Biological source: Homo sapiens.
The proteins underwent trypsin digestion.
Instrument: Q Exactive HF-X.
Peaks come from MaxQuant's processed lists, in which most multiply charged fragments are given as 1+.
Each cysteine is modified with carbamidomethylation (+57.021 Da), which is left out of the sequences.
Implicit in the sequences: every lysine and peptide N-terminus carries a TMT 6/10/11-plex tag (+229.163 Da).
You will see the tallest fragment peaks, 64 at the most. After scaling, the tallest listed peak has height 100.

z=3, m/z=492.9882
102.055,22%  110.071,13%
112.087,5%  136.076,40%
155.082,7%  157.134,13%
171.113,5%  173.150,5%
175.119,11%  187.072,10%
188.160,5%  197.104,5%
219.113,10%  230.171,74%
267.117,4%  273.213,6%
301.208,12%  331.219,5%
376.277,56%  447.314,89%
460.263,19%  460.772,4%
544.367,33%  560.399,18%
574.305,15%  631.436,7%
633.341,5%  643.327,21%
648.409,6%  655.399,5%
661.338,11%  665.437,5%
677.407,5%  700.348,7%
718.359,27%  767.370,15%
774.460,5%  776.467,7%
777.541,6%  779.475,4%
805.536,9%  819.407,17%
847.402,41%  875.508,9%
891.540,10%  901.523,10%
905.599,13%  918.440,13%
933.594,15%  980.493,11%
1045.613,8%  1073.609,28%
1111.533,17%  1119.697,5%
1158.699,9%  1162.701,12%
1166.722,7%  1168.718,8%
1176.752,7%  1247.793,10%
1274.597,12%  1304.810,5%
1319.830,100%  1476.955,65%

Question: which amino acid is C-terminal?
It is lysine (K).

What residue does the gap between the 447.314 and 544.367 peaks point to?
The gap is 97.053, which matches proline (P), residue mass 97.053.

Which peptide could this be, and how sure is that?
AFKQPAK [near certain, 98%]

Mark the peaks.
376.277: y(1)
447.314: y(2)
544.367: y(3)
1176.752: y(6)
301.208: b(1)
805.536: b(3)
933.594: b(4)
655.399: y(4)-17
273.213: a(1)
777.541: a(3)
905.599: a(4)
1476.955: parent
230.171: intact tag

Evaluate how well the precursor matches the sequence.
-0.3 ppm, based on a calculated m/z of 492.9884.

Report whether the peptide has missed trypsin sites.
No cut occurred after K3, so the count is 1.

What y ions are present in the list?
y1, y2, y3 and y6.

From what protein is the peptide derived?
Proliferation marker protein Ki-67 (MKI67, P46013), residues 2884 to 2890.